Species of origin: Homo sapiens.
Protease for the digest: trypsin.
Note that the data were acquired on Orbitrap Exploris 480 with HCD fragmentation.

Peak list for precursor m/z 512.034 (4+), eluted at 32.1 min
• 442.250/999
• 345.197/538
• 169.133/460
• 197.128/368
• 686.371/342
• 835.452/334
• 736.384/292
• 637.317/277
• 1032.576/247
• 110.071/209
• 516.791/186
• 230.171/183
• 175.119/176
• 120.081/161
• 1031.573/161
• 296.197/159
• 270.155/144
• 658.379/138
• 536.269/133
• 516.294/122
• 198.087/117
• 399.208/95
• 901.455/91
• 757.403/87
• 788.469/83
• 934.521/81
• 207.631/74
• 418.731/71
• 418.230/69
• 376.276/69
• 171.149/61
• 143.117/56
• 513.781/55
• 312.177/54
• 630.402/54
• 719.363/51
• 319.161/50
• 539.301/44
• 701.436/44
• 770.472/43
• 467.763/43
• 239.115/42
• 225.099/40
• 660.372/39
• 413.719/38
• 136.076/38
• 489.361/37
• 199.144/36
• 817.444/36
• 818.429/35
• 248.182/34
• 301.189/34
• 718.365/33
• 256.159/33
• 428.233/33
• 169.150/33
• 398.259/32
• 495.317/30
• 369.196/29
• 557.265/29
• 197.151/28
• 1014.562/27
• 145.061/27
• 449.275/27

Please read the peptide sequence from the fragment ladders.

The precursor is at m/z 512.034, its charge is 4+, and its neutral mass is 2044.107 Da.

y series from the C-terminal end, starting value H2O + H+ (19.018):
y1 175.119: +156.101 = R
y2 312.177: +137.058 = H
y3 399.208: +87.031 = S
y4 536.269: +137.061 = H
y5 637.317: +101.048 = T
y6 736.384: +99.067 = V
y7 835.452: +99.068 = V
y8 934.521: +99.069 = V
y9 1031.573: +97.052 = P
Beyond the last y ion, up to the whole peptide (MH+): 1013.54 = residues not identified by this step

Series: b; read from: N-terminus; start: a proton (1.007):
b1 345.197: +344.190 = D with the terminal +229.16
b2 442.250: +97.053 = P
b3 539.301: +97.051 = P
b4 686.371: +147.070 = F
b5 757.403: +71.032 = A
b7 901.455: +144.052 = a gap that fits G + S (order open)

Given the precursor mass, the b ion at 901.455 and the y ion at 1031.573 break bonds that are 113.09 apart: L/I

The steps fix (tmt)-DPPFA{144.052}LPVVVTHSHR, where a mass stands for residues that they leave open. Read L as L or I.

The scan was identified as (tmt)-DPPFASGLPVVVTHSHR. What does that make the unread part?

The gap of 144.052 is SG, calculated 144.053.
Calculated mass 2044.106 Da; observed 2044.107 Da.

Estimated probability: 0.99
What each peak is:
110.07: imm H
120.08: imm F
145.06: internal-SG
169.13: internal-PV-CO
171.15: internal-VV-CO
175.12: y1
197.13: internal-PV
199.14: internal-VV
225.10: internal-HS
230.17: cleaved tag
239.12: internal-TH
296.20: internal-PVV
312.18: y2
319.16: y5²⁺
345.20: b1
399.21: y3
418.23: y7²⁺
418.73: y7²⁺+i
442.25: b2
467.76: y8²⁺
516.29: y9²⁺
536.27: y4
539.30: b3
637.32: y5
658.38: a4
686.37: b4
719.36: y6-NH3
736.38: y6
757.40: b5
817.44: y7-H2O
818.43: y7-NH3
835.45: y7
901.46: b7
934.52: y8
1031.57: y9